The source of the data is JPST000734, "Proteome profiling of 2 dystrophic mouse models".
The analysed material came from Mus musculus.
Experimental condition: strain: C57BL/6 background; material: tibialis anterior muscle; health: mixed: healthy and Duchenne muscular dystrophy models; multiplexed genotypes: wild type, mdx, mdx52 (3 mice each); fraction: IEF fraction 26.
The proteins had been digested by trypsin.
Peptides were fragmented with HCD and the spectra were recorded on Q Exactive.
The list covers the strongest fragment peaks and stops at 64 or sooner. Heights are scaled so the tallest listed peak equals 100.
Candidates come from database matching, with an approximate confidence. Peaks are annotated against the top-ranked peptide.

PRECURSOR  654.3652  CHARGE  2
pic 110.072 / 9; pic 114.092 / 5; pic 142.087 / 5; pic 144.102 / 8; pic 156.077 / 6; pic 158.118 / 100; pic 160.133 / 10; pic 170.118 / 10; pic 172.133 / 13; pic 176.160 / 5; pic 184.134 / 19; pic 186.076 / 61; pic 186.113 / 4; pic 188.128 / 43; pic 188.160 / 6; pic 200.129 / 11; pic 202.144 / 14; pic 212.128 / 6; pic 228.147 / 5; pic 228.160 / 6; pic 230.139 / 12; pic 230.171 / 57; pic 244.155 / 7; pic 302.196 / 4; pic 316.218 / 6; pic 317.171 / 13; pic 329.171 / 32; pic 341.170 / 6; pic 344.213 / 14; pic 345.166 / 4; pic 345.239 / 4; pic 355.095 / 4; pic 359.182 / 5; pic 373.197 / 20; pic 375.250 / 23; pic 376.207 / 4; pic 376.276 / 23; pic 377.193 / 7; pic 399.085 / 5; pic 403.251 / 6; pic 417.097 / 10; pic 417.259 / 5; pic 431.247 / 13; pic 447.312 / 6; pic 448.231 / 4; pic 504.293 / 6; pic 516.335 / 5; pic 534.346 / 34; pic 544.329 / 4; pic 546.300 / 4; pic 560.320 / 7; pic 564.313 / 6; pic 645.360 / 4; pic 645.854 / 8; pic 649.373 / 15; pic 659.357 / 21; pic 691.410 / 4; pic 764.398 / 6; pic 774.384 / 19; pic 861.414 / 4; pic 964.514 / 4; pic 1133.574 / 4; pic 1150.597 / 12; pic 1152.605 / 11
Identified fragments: intact tag (230.171) | a1 (316.218) | b1 (344.213) | y1 (376.276) | a2 (403.251) | b2 (431.247) | y2 (447.312) | a3 (516.335) | y3 (534.346) | b3 (544.329) | parent-18^2 (645.360) | parent-17^2 (645.854) | y4 (649.373) | b4 (659.357) | y5 (764.398) | b5 (774.384) | b6 (861.414) | y7 (964.514)
Best match: [+229.1629]-NSLDDSAK[+229.1629]
Probability correct: 0.99
Modified residues: a TMT 6/10/11-plex tag on the N-terminus and a TMT 6/10/11-plex tag on K8 | Molecular formula: C49[13C]8H96N12[15N]2O20 | Calculated mass: 1306.7134 Da | Backbone bonds with an ion: 7 of 7 | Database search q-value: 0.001 | Measured neutral mass: 1306.716 Da